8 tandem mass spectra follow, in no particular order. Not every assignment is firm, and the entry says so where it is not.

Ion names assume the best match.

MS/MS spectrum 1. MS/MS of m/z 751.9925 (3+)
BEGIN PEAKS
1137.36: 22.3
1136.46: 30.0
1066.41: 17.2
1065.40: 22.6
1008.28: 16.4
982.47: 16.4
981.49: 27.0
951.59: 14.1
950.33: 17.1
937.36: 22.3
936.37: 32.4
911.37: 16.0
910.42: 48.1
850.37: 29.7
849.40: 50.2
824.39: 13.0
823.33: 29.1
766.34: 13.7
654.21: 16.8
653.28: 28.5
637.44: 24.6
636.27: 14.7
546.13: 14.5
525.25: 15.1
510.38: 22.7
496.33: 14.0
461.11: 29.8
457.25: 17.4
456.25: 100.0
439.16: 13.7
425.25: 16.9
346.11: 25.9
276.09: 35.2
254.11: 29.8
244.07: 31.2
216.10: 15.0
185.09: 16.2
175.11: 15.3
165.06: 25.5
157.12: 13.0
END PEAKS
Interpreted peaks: no ion series assigned
What it could be: unassigned

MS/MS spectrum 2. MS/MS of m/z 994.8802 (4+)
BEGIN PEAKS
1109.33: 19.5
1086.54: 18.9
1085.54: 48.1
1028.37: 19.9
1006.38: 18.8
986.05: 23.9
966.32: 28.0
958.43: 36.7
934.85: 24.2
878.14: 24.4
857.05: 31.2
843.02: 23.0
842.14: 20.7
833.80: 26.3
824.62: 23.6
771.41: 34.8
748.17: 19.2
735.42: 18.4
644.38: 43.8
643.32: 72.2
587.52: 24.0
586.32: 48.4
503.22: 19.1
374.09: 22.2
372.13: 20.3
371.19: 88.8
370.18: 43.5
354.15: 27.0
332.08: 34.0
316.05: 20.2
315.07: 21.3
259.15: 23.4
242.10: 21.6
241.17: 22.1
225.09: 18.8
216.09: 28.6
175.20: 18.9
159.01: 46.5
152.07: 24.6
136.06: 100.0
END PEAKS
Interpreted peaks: no ion series assigned
What it could be: no confident match

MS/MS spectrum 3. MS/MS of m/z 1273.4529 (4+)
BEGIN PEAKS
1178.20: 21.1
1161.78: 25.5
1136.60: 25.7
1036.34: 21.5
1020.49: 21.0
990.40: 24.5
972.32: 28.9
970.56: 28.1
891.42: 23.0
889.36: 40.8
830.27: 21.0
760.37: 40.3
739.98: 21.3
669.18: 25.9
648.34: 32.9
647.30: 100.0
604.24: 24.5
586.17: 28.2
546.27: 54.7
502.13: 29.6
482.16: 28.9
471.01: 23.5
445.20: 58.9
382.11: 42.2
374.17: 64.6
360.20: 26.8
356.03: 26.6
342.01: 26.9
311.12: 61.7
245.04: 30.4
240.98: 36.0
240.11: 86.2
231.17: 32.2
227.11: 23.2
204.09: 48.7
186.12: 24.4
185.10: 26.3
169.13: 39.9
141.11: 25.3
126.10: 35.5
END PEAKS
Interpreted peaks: no ion series assigned
What it could be: no reliable match

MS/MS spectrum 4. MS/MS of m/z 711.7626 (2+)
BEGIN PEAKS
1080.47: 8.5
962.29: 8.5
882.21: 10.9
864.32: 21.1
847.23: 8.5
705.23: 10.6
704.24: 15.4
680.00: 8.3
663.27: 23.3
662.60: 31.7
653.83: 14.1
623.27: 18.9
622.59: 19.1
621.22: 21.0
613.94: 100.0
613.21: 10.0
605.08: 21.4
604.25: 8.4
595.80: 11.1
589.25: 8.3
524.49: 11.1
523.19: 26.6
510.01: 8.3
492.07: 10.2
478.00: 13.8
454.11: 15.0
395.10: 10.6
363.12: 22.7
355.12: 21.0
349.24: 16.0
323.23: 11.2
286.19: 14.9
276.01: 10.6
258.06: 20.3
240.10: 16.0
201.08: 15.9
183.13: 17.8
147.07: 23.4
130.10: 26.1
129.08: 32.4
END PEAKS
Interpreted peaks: 147.07 y1 +K | 276.01 y2 +E | 363.12 y3 +S | 704.24 y6 +PED | 286.19 b2 +RE | 355.12 b3-98 | 454.11 b4-98 | 621.22 b5-98 | 847.23 b7-98 | 962.29 b8-98 | 129.08 a1 | 258.06 a2 or y2-18 | 662.60 precursor-98^2+
What it could be:
1. RES(ph)VS(ph)PEDSEK [0.99]
Theoretical neutral mass: 1421.5113 Da
Mass error: -0.4 ppm
Residues whose order the peaks leave open: R1-E2, S3-S5, P6-D8

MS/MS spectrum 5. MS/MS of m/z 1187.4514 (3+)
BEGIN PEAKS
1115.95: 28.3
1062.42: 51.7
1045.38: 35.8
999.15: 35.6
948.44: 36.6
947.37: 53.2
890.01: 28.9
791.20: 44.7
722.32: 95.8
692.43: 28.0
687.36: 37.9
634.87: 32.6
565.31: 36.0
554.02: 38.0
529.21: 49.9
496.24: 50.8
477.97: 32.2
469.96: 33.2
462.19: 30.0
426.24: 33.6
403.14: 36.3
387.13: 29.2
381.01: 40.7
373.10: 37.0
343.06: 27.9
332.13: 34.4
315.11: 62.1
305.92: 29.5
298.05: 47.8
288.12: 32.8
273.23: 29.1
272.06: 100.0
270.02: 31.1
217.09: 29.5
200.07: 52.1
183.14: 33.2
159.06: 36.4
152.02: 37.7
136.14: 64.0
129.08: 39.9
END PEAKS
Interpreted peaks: no ion series assigned
What it could be: not identified

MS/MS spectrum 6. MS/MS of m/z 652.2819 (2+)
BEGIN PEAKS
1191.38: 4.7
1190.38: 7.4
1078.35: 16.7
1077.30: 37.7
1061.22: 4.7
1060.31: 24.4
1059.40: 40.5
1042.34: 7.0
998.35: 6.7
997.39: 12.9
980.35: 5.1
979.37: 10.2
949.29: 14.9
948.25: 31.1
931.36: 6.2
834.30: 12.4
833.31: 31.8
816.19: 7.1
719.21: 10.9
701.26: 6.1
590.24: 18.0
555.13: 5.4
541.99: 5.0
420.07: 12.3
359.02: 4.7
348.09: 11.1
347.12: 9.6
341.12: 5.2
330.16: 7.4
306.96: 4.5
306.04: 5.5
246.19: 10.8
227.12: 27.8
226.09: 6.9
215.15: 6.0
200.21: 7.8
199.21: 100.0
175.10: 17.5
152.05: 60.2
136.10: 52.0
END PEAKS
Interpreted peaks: 175.10 y1 +R | 246.19 y2 +A | 347.12 y3 +T | 590.24 y4 +Y(ph) | 719.21 y5 +E | 833.31 y6 +N | 948.25 y7 +D | 1077.30 y8 +E | 1190.38 y9 +I | 227.12 b2 +II | 330.16 y3-17 | 701.26 y5-18 | 816.19 y6-17 | 931.36 y7-17 | 199.21 a2 | 834.30 y6 isotope | 949.29 y7 isotope | 1078.35 y8 isotope | 1191.38 y9 isotope
What it could be:
1. IIEDNEY(ph)TAR [0.98]
Theoretical neutral mass: 1302.5493 Da
Mass error: -0.0 ppm
Residues whose order the peaks leave open: none

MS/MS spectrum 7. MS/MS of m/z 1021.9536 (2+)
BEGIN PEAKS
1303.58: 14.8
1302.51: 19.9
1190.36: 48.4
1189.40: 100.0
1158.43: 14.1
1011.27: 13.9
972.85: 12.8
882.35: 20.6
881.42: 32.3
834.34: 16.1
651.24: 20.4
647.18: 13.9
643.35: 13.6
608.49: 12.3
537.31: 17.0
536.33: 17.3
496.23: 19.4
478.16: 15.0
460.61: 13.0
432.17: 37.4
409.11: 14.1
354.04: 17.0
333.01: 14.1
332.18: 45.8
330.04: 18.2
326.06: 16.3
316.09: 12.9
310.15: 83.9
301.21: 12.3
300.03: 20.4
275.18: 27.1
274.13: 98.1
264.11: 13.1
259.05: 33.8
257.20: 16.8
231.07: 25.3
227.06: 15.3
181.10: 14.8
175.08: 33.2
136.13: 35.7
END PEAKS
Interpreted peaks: 175.08 y1 +R | 274.13 y2 +V | 432.17 y4 +TG | 834.34 y8 | 1189.40 y11 +PEE | 1302.51 y12 +L | 257.20 y2-17 | 181.10 b2-98 | 310.15 b3-98 | 409.11 b4-98 | 496.23 b5-98 | 643.35 b6-98 | 972.85 precursor-98^2+ | 1190.36 y11 isotope | 1303.58 y12 isotope
What it could be:
1. T(ph)PEVSFLPEEASEDTGVR [0.95]
Theoretical neutral mass: 2041.8881 Da
Mass error: +2.2 ppm
Residues whose order the peaks leave open: T1-F6, P8-E10, A11-D14, T15-G16

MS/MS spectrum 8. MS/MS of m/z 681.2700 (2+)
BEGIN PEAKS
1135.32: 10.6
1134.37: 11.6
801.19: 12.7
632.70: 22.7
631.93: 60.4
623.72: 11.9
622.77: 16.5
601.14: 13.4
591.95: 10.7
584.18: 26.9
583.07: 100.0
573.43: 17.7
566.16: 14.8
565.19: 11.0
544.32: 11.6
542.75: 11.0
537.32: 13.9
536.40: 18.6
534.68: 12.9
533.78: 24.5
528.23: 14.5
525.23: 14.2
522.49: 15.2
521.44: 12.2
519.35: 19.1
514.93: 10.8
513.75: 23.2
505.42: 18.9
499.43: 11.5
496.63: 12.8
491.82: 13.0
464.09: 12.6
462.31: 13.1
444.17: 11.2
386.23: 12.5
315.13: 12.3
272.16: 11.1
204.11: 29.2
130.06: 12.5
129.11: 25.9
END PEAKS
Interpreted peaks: no ion series assigned
What it could be: no confident match

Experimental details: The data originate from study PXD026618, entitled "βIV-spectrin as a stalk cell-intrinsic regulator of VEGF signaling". Taxonomy: Mus musculus. MS instrument: Orbitrap Fusion Lumos. MS2 resolution: low (0.5 m/z tolerance).